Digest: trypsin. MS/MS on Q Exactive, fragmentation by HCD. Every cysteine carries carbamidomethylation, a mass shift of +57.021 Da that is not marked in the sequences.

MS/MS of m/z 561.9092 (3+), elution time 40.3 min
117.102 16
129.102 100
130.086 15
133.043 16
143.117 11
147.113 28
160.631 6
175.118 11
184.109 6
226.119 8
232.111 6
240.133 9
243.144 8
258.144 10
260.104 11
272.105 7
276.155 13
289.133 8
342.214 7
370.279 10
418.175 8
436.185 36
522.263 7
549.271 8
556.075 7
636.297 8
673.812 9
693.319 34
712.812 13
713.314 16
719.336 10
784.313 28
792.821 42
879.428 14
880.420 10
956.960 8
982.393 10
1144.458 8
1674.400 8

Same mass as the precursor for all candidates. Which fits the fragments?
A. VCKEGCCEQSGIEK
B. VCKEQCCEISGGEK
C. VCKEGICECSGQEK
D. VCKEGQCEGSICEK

Candidate D. b and y ions matched: 5 for A, 5 for B, 5 for C and 10 for D.

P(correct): 99%
Annotated peaks: 147.113: y1 +K, 276.155: y2 +E, 436.185: y3 +C, 549.271: y4 +I, 636.297: y5 +S, 693.319: y6 +G, 982.393: y8 +CE, 712.812: y12(2+), 792.821: y13(2+) +C, 260.104: b2 +VC, 129.102: y1-18, 130.086: y1-17, 258.144: y2-18, 418.175: y3-18, 784.313: y13-17(2+), 232.111: a2, 289.133: int(CK), 133.043: C(cam) immonium, 713.314: y12(2+) isotope